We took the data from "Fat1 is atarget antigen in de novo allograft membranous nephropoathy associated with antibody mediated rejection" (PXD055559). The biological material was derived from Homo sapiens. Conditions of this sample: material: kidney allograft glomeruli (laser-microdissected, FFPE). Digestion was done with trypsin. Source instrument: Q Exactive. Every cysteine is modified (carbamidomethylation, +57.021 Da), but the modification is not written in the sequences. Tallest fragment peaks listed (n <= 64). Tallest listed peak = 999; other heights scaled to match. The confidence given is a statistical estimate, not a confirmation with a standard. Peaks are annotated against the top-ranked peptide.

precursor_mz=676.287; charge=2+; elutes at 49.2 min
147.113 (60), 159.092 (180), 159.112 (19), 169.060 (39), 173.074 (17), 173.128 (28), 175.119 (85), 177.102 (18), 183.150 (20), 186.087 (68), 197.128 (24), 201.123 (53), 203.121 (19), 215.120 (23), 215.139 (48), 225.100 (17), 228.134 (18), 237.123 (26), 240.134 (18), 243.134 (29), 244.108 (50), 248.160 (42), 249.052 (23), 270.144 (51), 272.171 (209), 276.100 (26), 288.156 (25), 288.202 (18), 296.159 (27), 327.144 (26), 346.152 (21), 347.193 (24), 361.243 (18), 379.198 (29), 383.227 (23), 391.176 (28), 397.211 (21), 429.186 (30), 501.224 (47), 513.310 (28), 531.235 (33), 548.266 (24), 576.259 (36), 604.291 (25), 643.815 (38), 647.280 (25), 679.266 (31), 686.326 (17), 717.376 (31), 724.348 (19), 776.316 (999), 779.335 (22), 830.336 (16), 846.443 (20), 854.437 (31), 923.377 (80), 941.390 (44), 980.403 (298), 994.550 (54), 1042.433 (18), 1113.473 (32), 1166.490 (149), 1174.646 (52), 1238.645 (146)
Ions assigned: 276.100: y2 +PC | 679.266: y5 +SCR | 776.316: y6 +P | 923.377: y7 +F | 980.403: y8 +G | 1166.490: y9 +W | 186.087: b2 +GQ | 429.186: b4 +WG | 576.259: b5 +F | 169.060: b2-NH3 | 244.108: int. WG | 391.176: int. WGF | 501.224: int. PSCR | 159.092: Imm-W
Shortlist:
1. GQWGFPSCRPC - 99%
Modifications: only the fixed ones
Chemical formula: C58H82N18O16S2
From protein: Laminin subunit beta-2 (LAMB2, P55268)
Position in protein: 867-877
Protein's organism: Homo sapiens
Stretches of unproven order: G1-Q2, S7-R9, P10-C11